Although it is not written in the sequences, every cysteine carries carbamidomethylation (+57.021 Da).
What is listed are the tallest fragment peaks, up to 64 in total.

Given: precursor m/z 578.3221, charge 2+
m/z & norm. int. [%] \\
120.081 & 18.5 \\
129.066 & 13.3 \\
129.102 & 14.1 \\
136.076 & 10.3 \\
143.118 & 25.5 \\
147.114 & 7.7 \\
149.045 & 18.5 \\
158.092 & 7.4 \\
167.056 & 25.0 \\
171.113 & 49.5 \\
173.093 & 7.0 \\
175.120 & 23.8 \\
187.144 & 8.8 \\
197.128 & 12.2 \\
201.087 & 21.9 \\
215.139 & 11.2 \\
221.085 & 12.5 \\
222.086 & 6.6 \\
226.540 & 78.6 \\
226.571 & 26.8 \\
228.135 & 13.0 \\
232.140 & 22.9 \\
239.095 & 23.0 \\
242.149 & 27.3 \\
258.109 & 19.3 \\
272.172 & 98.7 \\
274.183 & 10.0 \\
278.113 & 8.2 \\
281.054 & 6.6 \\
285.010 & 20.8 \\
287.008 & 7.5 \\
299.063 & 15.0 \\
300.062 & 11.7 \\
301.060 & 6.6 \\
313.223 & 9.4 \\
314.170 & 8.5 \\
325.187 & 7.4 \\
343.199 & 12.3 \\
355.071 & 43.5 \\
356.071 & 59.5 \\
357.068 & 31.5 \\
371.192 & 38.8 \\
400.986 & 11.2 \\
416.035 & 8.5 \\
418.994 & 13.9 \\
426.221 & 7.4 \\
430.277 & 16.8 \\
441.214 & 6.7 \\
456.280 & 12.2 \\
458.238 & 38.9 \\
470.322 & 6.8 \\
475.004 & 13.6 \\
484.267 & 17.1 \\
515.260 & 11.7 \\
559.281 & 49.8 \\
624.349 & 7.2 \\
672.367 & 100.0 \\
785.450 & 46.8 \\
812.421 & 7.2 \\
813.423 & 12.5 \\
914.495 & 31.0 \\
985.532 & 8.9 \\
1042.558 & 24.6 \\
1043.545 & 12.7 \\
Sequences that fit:
- LGAEILTPEGR, almost certain, 99%
Modifications: none
Theoretical neutral mass: 1154.6295 Da
Precursor error: +0.1 ppm
Explained intensity: 42%
Cleavages seen: 9 of 10
Order taken from the database: P8-E9
What each peak is: 672.367 (y6); 559.281 (y5); 171.113 (b2); 785.450 (y7); 458.238 (y4); 371.192 (b4); 914.495 (y8); 242.149 (b3); 143.118 (a2); 1042.558 (y10); 175.120 (y1); 232.140 (y2); 258.109 (int GAE); 484.267 (b5); 343.199 (a4); 456.280 (a5); 985.532 (y9); 314.170 (int AEI); 158.092 (y1-NH3); 441.214 (y4-NH3)

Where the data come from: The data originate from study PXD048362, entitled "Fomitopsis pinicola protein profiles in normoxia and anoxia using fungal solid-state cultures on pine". Sample from Fomitopsis pinicola. Cleaved with trypsin. The mass spectrometer was Orbitrap Exploris 480.